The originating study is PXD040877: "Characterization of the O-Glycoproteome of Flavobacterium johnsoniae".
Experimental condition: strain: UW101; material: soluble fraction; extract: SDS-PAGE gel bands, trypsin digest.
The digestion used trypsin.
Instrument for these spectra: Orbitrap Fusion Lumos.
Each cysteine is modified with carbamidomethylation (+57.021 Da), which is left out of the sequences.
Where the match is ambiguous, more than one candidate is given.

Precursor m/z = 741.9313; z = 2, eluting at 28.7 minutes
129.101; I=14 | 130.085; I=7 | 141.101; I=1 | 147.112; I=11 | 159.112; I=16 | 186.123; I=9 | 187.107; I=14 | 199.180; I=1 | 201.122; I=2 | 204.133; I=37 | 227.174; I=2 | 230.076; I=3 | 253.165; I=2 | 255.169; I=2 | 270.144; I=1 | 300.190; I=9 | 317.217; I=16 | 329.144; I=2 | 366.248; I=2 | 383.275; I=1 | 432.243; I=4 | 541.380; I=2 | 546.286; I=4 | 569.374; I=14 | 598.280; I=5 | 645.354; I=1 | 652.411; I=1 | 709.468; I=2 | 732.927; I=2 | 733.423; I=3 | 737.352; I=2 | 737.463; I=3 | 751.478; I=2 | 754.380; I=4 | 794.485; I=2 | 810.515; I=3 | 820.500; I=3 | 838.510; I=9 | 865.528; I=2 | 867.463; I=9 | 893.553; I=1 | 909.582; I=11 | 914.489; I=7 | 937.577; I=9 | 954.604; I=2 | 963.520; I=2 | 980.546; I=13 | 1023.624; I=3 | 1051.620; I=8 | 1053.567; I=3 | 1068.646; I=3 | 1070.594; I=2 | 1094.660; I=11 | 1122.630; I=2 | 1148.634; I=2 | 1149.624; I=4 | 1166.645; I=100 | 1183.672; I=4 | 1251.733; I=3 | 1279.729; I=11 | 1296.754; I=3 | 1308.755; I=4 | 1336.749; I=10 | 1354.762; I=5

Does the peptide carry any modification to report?
No modifications to list.

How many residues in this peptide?
14 residues in total.

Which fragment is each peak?
147.112 y1, 204.133 y2, 317.217 y3, 432.243 y4, 546.286 y5, 645.354 y6, 914.489 y9, 1070.594 y10, 1183.672 y11, 1296.754 y12, 187.107 b2, 300.190 b3, 569.374 b5, 737.463 b7, 838.510 b8, 937.577 b9, 1051.620 b10, 1166.645 b11, 1279.729 b12, 1336.749 b13, 129.101 y1-H2O, 130.085 y1-NH3, 186.123 y2-H2O, 1053.567 y10-NH3, 820.500 b8-H2O, 1148.634 b11-H2O, 1149.624 b11-NH3, 159.112 a2, 541.380 a5, 709.468 a7, 810.515 a8, 909.582 a9, 1023.624 a10, 1251.733 a12, 1308.755 a13, 732.927 p-H2O^2+, 733.423 p-NH3^2+, 199.180 int(IL-CO), 201.122 int(TV), 227.174 int(IL), 230.076 int(ND), 270.144 int(PAT), 329.144 int(VND), 383.275 int(ILR), 598.280 int(PATVND)

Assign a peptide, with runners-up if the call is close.
SVILRPATVNDLGK (prob. 0.99)

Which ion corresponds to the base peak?
m/z: 1166.645 | Ion: b11 | Description: the first 11 residues (SVILRPATVND), charge 1+

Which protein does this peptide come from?
GCN5-related N-acetyltransferase (Fjoh_2779, A5FG65), residues 2 to 15.